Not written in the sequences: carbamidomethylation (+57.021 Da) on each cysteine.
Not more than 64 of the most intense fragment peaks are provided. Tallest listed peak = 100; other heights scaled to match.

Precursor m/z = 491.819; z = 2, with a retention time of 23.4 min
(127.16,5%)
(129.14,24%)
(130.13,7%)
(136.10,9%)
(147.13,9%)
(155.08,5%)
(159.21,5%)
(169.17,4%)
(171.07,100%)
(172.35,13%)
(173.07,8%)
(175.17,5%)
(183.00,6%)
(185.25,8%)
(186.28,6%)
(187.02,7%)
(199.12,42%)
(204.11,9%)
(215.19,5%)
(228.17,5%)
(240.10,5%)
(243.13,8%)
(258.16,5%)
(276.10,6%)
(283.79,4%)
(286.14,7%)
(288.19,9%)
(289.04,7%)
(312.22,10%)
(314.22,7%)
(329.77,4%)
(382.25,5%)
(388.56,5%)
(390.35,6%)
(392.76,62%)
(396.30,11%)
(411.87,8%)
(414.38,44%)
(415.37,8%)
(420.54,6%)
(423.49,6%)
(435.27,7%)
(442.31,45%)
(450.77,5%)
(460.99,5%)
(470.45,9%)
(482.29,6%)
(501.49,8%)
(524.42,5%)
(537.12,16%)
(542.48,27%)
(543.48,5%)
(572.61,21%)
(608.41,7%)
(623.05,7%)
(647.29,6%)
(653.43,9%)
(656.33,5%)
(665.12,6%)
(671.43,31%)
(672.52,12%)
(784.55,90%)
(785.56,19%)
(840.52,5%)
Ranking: {"VVLEKPIGK": "high"}
PTMs: none
Formula: C46H83N11O12
Matched intensity: 65%
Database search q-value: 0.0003
Species: Methylorubrum extorquens
Precursor neutral mass: 981.623 Da
Residues whose order the peaks leave open: P6-I7
Matched peaks:
129.14  y1-H2O
147.13  y1
171.07  a2
199.12  b2
204.11  y2
312.22  b3
392.76  y7 2+
396.30  y4-H2O
414.38  y4
415.37  y4 isotope
442.31  y8 2+
524.42  y5-H2O
542.48  y5
543.48  y5 isotope
653.43  y6-H2O
671.43  y6
672.52  y6 isotope
784.55  y7
785.56  y7 isotope

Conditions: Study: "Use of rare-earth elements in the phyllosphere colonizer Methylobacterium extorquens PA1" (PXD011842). The sample analysed here came from Methylorubrum extorquens PA1. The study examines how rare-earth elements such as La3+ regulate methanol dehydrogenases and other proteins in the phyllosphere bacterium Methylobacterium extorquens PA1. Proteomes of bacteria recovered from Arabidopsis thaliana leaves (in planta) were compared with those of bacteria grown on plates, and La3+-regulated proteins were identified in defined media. The digest was prepared with trypsin. The peptide ions were fragmented by HCD; the mass spectrometer was Orbitrap Fusion. Fragment m/z values are accurate only to about 0.5.